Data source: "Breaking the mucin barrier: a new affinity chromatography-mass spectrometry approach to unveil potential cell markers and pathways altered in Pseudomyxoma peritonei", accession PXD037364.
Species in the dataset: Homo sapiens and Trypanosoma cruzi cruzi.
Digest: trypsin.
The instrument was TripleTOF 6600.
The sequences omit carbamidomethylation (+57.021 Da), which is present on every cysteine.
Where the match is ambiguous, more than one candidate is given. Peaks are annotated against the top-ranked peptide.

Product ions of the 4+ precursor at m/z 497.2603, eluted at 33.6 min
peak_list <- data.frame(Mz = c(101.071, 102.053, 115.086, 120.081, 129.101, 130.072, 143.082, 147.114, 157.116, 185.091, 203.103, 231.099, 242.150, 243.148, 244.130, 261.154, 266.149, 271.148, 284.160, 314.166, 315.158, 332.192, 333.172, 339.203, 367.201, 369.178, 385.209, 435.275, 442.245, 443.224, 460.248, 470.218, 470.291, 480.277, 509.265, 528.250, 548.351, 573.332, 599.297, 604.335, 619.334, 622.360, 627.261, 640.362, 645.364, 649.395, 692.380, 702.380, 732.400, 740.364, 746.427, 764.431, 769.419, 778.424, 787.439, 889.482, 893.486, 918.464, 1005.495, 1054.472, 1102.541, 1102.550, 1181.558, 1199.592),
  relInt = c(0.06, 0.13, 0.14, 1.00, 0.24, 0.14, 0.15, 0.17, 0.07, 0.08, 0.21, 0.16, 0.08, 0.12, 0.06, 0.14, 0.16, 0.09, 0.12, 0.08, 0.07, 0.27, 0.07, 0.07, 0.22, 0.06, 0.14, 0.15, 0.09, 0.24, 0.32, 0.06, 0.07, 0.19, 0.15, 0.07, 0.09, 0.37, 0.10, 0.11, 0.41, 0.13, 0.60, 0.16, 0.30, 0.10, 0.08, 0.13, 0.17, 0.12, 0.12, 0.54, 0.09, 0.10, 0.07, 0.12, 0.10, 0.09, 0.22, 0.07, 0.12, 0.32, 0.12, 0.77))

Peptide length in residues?
19 residues long.

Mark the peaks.
imm Q 101.071
a2 115.086
imm F 120.081
y1-H2O 129.101
b2 143.082
y1 147.114
internal PS 185.091
internal LQ 242.150
y2-NH3 244.130
y2 261.154
internal PSV-H2O 266.149
internal PSV 284.160
y3 332.192
internal PPSS 369.178
internal PSVT 385.209
y4-H2O 442.245
y4-NH3 443.224
y4 460.248
b6-H2O 509.265
y5 573.332
b7-H2O 622.360
internal PPSSEE 627.261
b7 640.362
internal PSVTLF 645.364
y6 702.380
b8-H2O 769.419
b8 787.439
y8 918.464
y9 1005.495
y10 1102.541
y11-H2O 1181.558
y11 1199.592

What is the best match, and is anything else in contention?
- AAPSVTLFPPSSEELQANK (confidence 99%)

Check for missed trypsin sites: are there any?
Zero.